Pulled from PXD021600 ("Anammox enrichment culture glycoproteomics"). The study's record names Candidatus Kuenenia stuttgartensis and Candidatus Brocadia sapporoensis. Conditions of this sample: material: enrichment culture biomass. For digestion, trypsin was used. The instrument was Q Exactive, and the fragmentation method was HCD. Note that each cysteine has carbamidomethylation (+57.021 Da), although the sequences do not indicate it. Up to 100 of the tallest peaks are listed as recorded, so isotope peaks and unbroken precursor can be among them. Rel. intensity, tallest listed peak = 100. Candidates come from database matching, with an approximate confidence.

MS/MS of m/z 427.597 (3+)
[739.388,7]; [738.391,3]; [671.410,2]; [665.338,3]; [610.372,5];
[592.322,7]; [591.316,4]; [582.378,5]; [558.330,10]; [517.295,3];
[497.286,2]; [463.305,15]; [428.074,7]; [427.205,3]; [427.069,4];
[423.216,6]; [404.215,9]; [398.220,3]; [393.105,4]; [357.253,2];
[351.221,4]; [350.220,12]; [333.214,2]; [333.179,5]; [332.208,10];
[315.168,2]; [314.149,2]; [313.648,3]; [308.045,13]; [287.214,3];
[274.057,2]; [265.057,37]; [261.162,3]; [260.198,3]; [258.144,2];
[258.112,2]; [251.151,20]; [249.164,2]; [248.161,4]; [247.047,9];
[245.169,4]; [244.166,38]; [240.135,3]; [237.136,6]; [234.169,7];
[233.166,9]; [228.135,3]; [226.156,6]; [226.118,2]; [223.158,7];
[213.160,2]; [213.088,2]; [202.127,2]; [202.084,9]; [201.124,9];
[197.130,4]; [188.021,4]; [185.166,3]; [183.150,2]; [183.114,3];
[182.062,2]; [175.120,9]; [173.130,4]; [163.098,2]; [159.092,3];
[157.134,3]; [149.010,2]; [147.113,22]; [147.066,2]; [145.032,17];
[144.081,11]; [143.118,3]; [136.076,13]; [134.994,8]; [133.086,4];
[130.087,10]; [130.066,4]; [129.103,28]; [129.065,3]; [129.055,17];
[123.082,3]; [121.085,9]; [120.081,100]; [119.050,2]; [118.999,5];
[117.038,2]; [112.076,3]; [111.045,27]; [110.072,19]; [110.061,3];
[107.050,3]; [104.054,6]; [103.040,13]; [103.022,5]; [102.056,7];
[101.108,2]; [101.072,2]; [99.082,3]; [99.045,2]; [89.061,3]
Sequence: HLVLFLSNLPK, secure, 99%
Theoretical neutral mass: 1279.7652 Da
Precursor neutral mass: 1279.769 Da
Residues whose order the peaks leave open: H1-L2, S7-N8
Ions assigned: imm(K) = 101.108; imm(H) = 110.072; imm(F) = 120.081; imm(F) M+1 = 121.085; y1-H2O = 129.103; y1-NH3 = 130.087; y1 = 147.113; a2 = 223.158; y2-H2O = 226.156; y2 = 244.166; y2 M+1 = 245.169; b2 = 251.151; int(LSN) = 315.168; b3-H2O = 332.208; b3-H2O M+1 = 333.214; b3 = 350.220; b3 M+1 = 351.221; y3 = 357.253; b4 = 463.305; y5 = 558.330; a5 = 582.378; b5 = 610.372; y6 = 671.410